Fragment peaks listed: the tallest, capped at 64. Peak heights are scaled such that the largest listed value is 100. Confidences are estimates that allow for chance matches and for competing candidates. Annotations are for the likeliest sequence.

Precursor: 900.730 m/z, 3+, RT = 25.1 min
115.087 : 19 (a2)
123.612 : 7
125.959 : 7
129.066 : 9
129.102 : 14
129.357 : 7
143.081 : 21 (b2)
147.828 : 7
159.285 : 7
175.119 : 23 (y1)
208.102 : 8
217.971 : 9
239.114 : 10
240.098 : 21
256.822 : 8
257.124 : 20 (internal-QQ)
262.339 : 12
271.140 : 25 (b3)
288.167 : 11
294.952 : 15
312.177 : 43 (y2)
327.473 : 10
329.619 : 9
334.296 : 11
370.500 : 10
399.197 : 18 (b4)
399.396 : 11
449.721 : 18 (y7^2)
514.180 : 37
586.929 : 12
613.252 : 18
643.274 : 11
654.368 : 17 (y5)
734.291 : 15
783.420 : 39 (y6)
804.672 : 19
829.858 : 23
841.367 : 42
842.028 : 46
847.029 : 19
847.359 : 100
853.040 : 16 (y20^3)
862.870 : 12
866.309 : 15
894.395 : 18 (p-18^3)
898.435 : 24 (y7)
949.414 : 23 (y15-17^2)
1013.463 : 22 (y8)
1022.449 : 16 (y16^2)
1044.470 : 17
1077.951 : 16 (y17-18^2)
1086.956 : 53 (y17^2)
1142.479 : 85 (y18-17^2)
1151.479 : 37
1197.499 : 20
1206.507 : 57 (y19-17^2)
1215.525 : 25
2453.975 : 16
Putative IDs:
- AAQQQEEQEEKEEEDDEQTLHR selected as M+1	leaning, 65%
- AAQQQ[Deamidated]EEQEEKEEEDDEQTLHR	doubtful, 20%
Taxon: Homo sapiens
Measured neutral mass: 2699.168 Da (M+1 peak)

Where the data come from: Sample from Homo sapiens. Cleaved with trypsin. Acquired with HCD fragmentation.